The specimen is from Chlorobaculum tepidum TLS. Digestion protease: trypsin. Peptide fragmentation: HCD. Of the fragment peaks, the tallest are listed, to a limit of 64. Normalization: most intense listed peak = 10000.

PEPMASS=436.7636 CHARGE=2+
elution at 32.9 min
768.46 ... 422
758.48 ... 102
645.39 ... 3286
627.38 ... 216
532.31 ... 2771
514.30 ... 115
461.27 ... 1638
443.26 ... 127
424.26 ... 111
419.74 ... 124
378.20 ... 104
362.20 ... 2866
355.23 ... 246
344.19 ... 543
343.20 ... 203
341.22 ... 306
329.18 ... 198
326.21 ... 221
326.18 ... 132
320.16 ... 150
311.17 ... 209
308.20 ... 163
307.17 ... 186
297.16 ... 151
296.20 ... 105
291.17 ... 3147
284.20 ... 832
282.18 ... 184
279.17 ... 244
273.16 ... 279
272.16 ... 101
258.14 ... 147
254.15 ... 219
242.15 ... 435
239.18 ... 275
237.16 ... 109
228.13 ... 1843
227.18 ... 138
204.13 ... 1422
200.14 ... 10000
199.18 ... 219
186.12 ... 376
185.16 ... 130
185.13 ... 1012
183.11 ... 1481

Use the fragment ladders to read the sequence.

The precursor at m/z 436.7636, charge 2+, has a neutral mass of 871.513 Da.

y series, C-terminal end first, starting from the mass of water plus a proton (19.018):
y2 204.13: +185.11 = a gap (could be G + K, in either order)
y3 291.17: +87.04 = S
y4 362.20: +71.03 = A
y5 461.27: +99.07 = V
y6 532.31: +71.04 = A
y7 645.39: +113.08 = L/I
y8 758.48: +113.09 = L/I
Delta mass, final y ion to intact peptide (MH+): 114.04 = N

The b series is read from the N-terminus and starts from a proton (1.007):
b2 228.13: +227.12 = a gap (could be A + R, or L/I + N, or Q + V, in either order)
b3 341.22: +113.09 = L/I

So far the sequence reads NLLAVAS[185.11], with masses in place of the unread parts. L is written for L/I.

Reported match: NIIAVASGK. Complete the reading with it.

GK accounts for the 185.11 gap (calc. 185.116).
Whole peptide: calculated 871.513 Da, measured 871.513.

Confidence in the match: confident, 99%
Annotation: 204.13 = y2 +GK; 291.17 = y3 +S; 362.20 = y4 +A; 461.27 = y5 +V; 532.31 = y6 +A; 645.39 = y7 +I; 758.48 = y8 +I; 228.13 = b2 +NI; 341.22 = b3 +I; 186.12 = y2-18; 273.16 = y3-18; 344.19 = y4-18; 443.26 = y5-18; 514.30 = y6-18; 258.14 = y6-17^2+; 627.38 = y7-18; 200.14 = a2; 185.13 = IA internal; 199.18 = II-28 internal; 227.18 = II internal; 242.15 = AVA internal; 284.20 = IAV internal; 329.18 = AVAS internal; 355.23 = IAVA internal